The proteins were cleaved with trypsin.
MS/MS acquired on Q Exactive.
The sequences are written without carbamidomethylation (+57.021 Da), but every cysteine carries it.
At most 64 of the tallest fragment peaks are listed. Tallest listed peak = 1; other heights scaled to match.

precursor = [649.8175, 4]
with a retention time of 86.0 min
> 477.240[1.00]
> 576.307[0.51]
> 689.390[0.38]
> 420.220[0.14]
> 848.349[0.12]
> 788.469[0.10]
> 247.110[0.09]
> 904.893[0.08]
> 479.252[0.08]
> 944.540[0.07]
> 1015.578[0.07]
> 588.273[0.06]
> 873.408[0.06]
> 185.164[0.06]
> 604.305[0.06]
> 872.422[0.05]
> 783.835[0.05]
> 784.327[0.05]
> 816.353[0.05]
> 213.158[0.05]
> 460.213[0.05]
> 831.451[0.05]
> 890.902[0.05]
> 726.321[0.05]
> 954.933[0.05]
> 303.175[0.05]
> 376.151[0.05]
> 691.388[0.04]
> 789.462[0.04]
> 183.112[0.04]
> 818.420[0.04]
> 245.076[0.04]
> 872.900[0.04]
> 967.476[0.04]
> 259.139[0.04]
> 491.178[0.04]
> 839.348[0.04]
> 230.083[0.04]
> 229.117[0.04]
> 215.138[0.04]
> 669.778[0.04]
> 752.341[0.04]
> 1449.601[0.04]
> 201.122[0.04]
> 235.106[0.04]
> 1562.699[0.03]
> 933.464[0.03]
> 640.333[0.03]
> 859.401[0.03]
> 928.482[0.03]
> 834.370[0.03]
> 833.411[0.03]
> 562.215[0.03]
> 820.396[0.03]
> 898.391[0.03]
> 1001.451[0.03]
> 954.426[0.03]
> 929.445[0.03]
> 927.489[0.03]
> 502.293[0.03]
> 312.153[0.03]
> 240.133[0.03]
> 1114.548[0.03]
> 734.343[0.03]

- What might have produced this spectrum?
  #1 VM[+15.9949]EDADM[+15.9949]KKEEIDEIVLVGGSTR	confident, 99%

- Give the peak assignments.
  - y5, 477.240
- y6, 576.307
- y7, 689.390
- y4, 420.220
- b14++, 848.349
- b2, 247.110
- b15++, 904.893
- internal IV-CO, 185.164
- b13++, 783.835
- internal IV, 213.158
- y5-NH3, 460.213
- b12++, 726.321
- b16++ iso1, 954.933
- b3, 376.151
- b2-CH4SO, 183.112
- internal ED, 245.076
- y2-NH3, 259.139
- b4, 491.178
- b14-H2O++, 839.348
- internal ID, 229.117
- b11++, 669.778
- internal ID-CO, 201.122
- b5, 562.215
- b16++, 954.426
- b3-CH4SO, 312.153

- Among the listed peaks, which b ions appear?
  b2, b3, b4, b5, b11, b12, b13, b14, b15 and b16.